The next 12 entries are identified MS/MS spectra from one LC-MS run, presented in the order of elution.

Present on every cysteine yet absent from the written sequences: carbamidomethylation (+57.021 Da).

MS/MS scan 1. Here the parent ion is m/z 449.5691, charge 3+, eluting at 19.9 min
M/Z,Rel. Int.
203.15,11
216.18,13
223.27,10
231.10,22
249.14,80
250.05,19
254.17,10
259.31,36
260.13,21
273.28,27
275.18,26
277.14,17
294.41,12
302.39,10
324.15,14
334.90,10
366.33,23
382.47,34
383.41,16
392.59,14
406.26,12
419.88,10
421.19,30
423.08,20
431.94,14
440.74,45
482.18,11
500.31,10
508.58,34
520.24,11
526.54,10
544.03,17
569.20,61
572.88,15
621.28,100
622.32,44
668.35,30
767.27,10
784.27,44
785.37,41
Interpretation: DSGIEEIDGRKK, 0.90
Molecular formula: C55H95N17O22 | Calculated mass: 1345.6838 Da | Share of listed intensity explained: 14% | Residues the ladder does not order: D1-S2, G3-I7, D8-G9
Interpreted peaks:
b2 203.15
y3++ 216.18
y2 275.18
y5++ 302.39
y10+++ 382.47
b8-H2O++ 421.19
y10++ 572.88

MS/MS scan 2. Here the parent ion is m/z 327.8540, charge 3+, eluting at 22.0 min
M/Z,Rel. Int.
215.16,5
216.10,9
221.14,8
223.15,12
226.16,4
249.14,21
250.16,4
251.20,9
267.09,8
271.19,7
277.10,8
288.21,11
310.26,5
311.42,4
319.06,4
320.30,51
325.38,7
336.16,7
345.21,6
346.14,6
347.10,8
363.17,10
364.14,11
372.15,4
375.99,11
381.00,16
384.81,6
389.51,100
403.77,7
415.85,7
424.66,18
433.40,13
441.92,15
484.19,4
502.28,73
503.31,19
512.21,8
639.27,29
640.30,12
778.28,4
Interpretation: VNEHITIR, 0.99
Molecular formula: C42H72N14O13 | Calculated mass: 980.5403 Da | Share of listed intensity explained: 57% | Residues the ladder does not order: I7-R8
Interpreted peaks:
y2-NH3 271.19
y2 288.21
y5++ 320.30
y3-NH3 372.15
y6++ 384.81
y3 389.51
y7++ 441.92
y4 502.28
y4 M+1 503.31
y5 639.27
y5 M+1 640.30

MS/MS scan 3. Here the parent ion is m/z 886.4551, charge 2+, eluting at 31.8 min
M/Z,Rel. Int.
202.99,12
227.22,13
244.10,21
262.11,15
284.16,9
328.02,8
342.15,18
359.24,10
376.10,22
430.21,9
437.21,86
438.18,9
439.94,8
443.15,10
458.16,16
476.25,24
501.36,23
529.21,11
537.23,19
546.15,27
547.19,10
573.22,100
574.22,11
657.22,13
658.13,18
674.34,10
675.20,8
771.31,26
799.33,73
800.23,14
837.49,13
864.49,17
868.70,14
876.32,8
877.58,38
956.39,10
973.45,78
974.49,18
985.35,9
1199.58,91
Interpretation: ITSRDPEPPNIDYVR, 0.90
Molecular formula: C77H122N22O26 | Calculated mass: 1770.8901 Da | Share of listed intensity explained: 63% | Residues the ladder does not order: I1-R4, P6-E7, P9-D12, Y13-R15
Interpreted peaks:
b3-H2O 284.16
a4 430.21
y3 437.21
y3 M+1 438.18
b4 458.16
b5 573.22
b5 M+1 574.22
a7 771.31
b7 799.33
b7 M+1 800.23
y7 876.32
precursor-H2O++ 877.58
y8-NH3 956.39
y8 973.45
y8 M+1 974.49
y10 1199.58

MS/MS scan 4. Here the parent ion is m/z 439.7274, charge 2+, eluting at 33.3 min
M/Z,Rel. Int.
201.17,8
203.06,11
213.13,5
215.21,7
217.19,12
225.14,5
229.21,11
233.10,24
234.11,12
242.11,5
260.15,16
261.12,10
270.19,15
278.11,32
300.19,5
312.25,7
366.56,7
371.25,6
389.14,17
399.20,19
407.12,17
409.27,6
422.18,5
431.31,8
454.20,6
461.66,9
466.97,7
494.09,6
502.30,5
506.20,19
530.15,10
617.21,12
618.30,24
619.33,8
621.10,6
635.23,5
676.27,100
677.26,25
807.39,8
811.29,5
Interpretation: AMGLVEMK, 0.99
Molecular formula: C37H67N9O11S2 | Calculated mass: 877.4401 Da | Share of listed intensity explained: 51% | Residues the ladder does not order: M7-K8
Interpreted peaks:
b2 203.06
b3-H2O 242.11
b3 or y2-H2O 260.15
y2 278.11
y3-H2O 389.14
y3 407.12
b5-H2O 454.20
y4 506.20
y5 619.33
y6 676.27
y6 M+1 677.26
y7 807.39

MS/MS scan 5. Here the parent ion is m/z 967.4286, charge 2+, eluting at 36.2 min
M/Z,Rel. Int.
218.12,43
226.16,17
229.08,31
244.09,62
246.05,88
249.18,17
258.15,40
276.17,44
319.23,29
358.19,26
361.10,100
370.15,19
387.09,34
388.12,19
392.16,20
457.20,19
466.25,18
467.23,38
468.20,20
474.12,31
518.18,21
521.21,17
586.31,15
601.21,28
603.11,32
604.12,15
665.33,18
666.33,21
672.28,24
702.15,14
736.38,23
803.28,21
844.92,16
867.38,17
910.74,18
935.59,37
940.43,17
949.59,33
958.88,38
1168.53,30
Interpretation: NMDLEVNNHMAM(+15.99)LEEK, 0.95
Molecular formula: C78H128N22O29S3 | Calculated mass: 1932.8380 Da | Share of listed intensity explained: 48% | Residues the ladder does not order: N7-H9, L13-E14, E15-K16
Interpreted peaks:
a2 218.12
b2-NH3 229.08
b2 246.05
y2 276.17
b3 361.10
b4-NH3 457.20
b4 474.12
y4 518.18
b5-NH3 586.31
b5 603.11
b5 M+1 604.12
y5 665.33
y11++ 666.33
b6 702.15
y6 736.38
y14++ 844.92
y7 867.38
y15++ 910.74

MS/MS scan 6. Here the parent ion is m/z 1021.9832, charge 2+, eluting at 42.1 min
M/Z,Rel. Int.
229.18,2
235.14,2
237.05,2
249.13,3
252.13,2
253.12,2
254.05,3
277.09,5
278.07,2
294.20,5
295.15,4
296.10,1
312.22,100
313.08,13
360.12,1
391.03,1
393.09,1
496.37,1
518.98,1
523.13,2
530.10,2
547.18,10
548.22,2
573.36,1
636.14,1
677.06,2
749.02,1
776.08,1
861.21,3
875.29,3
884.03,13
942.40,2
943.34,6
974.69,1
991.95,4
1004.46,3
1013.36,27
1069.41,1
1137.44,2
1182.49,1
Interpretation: FENRPMMYIALSYDHR, 0.99
Molecular formula: C91H135N25O25S2 | Calculated mass: 2041.9502 Da | Share of listed intensity explained: 62% | Residues the ladder does not order: F1-E2, N3-R4, P5-M7, A10-L11, S12-D14, H15-R16
Interpreted peaks:
a2 249.13
b2 277.09
y2-H2O 294.20
y2 312.22
b4-NH3 530.10
b4 547.18
b4 M+1 548.22
y5 677.06
y7 861.21
y14++ 884.03
b8 1069.41
y9 1137.44
b9 1182.49

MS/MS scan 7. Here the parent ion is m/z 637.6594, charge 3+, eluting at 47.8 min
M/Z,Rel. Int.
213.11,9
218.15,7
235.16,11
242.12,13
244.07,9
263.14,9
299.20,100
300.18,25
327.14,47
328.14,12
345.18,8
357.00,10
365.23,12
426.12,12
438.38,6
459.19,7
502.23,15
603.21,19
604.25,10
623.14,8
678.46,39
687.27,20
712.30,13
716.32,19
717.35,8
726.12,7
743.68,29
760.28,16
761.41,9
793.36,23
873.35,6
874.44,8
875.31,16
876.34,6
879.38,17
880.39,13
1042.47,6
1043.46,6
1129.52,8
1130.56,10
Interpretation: CRPALNYYLGMINPTK, 0.99
Molecular formula: C85H135N23O23S2 | Calculated mass: 1909.9543 Da | Share of listed intensity explained: 39% | Residues the ladder does not order: C1-N6, G10-I12, P14-K16
Interpreted peaks:
b2-H2O or b5++ 299.20
y3-H2O 327.14
y3 345.18
b6++ 357.00
b7++ 438.38
y4 459.19
b6 712.30
y7 760.28
y7 M+1 761.41
y8 873.35
b7 875.31
b7 M+1 876.34

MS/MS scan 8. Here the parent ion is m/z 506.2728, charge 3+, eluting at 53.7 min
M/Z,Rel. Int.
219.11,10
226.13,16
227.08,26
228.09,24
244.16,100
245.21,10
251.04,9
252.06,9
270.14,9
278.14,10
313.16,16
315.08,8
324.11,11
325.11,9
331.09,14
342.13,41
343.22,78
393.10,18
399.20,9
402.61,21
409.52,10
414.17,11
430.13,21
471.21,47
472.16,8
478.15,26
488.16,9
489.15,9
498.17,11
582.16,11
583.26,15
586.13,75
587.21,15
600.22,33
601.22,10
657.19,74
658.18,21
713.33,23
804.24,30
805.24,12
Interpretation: DSQVLGLFADGGLPK, 0.99
Molecular formula: C68H109N17O22 | Calculated mass: 1515.7933 Da | Share of listed intensity explained: 55% | Residues the ladder does not order: D1-Q3, G12-L13, P14-K15
Interpreted peaks:
y2-NH3 227.08
y2 244.16
b3 331.09
y8++ 402.61
y4 414.17
b4 430.13
y5 471.21
y5 M+1 472.16
y10++ 488.16
y6 586.13
y6 M+1 587.21
b6 600.22
b6 M+1 601.22
y7 657.19
y7 M+1 658.18
b7 713.33

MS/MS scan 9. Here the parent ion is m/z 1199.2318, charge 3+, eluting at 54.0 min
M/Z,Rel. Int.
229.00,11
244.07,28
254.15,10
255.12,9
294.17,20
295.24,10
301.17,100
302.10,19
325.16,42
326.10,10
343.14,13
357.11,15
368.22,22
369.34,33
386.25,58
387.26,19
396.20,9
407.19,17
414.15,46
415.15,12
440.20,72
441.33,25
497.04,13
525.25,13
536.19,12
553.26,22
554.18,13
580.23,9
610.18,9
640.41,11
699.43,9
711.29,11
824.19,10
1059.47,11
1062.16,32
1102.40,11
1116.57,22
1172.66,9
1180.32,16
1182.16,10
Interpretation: GAGDIPVQDISALQDQCSLSTLSHDQCYELFK, 0.90
Molecular formula: C153H239N41O55S2 | Calculated mass: 3594.6607 Da | Share of listed intensity explained: 30% | Residues the ladder does not order: G1-D4, P6-H24, D25-C27, F31-K32
Interpreted peaks:
y2 294.17
b4 301.17
b5-H2O 396.20
y3 407.19
b5 414.15
b5 M+1 415.15
y4 536.19
y5 699.43
y8 1102.40
y19++ or y31+++ 1180.32

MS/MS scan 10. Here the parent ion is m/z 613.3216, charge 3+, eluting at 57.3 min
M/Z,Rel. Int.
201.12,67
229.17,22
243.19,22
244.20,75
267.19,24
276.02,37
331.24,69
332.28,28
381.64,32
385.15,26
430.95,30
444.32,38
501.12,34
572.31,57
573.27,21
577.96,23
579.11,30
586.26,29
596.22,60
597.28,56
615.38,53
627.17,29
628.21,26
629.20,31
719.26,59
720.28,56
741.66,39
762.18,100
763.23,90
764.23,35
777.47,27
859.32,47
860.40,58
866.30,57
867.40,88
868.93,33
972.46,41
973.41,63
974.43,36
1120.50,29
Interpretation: DIDRFDPLFFQISPK, 0.99
Molecular formula: C87H128N20O24 | Calculated mass: 1836.9410 Da | Share of listed intensity explained: 42% | Residues the ladder does not order: D1-I2, D3-F5, P14-K15
Interpreted peaks:
a2 201.12
b2 229.17
y2 244.20
y3 331.24
b6++ 381.64
y4 444.32
y5 572.31
y5 M+1 573.27
y10++ 596.22
y6 719.26
b6 762.18
b7 859.32
y7 866.30
b8 972.46

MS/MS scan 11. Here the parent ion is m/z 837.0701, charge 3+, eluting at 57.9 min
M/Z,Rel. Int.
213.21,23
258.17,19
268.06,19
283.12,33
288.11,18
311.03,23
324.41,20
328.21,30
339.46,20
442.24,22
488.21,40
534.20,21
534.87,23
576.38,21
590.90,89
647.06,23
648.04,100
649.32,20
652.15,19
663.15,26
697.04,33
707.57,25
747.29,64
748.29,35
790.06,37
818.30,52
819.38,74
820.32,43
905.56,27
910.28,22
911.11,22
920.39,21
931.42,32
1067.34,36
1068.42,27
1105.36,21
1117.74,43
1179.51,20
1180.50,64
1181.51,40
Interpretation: VPSTEEM(+15.99)YNIIVDALAVCPTDR, 0.90
Molecular formula: C107H173N27O38S2 | Calculated mass: 2508.1876 Da | Share of listed intensity explained: 44% | Residues the ladder does not order: V1-N9, D13-A14, V17-C18, P19-R22
Interpreted peaks:
y4 488.21
b9++ 534.20
b10++ 590.90
b11++ 647.06
b12++ 697.04
y6 747.29
y6 M+1 748.29
b14++ 790.06
y7 818.30
y8 931.42
b9 1067.34
b9 M+1 1068.42
b10 1180.50
b10 M+1 1181.51

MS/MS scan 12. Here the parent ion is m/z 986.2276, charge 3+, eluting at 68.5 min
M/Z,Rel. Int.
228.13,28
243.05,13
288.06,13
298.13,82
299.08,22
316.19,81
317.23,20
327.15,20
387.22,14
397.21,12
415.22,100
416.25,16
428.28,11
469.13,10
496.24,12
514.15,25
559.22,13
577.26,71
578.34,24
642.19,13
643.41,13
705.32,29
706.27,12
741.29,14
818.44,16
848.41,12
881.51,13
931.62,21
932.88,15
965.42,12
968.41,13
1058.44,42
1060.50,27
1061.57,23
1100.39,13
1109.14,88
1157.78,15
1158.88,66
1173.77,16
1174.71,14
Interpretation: DSIVVQVTGESNKIEALIELLKPYGIK, 0.99
Molecular formula: C134H226N32O42 | Calculated mass: 2955.6532 Da | Share of listed intensity explained: 69% | Residues the ladder does not order: D1-I3, G9-E10, S11-L17, P23-K27
Interpreted peaks:
y2-NH3 243.05
a3 288.06
b3-H2O 298.13
b3 316.19
a4 387.22
b4-H2O 397.21
b4 415.22
b4 M+1 416.25
b5-H2O or y13+++ 496.24
b5 514.15
y5-H2O 559.22
y5 577.26
y5 M+1 578.34
b6 642.19
y6 705.32
y6 M+1 706.27
b7 741.29
y7 818.44
y23+++ 848.41
b9-H2O or y24+++ 881.51
y8 931.62
y17++ 965.42
y19++ 1058.44
y9 1060.50
y9 M+1 1061.57
y10 1173.77
y10 M+1 1174.71

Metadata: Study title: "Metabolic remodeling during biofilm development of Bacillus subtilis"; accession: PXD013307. The sample material stems from Bacillus subtilis subsp. subtilis NCIB 3610 = ATCC 6051 = DSM 10. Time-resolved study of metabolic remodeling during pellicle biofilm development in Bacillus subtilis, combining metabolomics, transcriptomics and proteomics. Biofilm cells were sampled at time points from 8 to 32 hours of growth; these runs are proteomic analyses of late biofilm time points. Sample conditions: strain: NCIB 3610; material: pellicle biofilm cells; time: 32 h. Digestion of the proteins employed trypsin. Frag. method: HCD. Low-resolution MS/MS; allow 0.5 m/z on fragment masses.